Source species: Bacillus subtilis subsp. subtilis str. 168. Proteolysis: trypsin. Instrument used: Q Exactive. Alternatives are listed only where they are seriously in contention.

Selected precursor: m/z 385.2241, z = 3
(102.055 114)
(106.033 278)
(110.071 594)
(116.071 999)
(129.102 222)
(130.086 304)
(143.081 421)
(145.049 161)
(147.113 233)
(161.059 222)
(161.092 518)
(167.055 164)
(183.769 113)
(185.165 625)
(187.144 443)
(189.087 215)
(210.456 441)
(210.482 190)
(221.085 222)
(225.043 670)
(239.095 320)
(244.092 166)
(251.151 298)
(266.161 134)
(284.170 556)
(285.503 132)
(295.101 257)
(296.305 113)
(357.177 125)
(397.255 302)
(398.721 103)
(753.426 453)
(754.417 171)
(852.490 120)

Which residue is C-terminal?
It is lysine (K).

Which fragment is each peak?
[(102.055, "E immonium"), (110.071, "H immonium"), (129.102, "y1-H2O"), (130.086, "y1-NH3"), (147.113, "y1"), (161.092, "a2"), (189.087, "b2"), (266.161, "y2-H2O"), (284.170, "y2"), (357.177, "int(NEI)"), (397.255, "y3"), (753.426, "y6"), (852.490, "y7")]

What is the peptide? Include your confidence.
{"STLVNEILHK": "high, 99%"}

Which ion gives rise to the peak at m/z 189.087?
mz=189.087; ion=b2; description=the first 2 residues (ST), charge 1+

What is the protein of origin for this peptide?
UvrABC system protein A (uvrA, O34863), residues 646 to 655.

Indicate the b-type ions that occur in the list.
b2.

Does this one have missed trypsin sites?
There are none.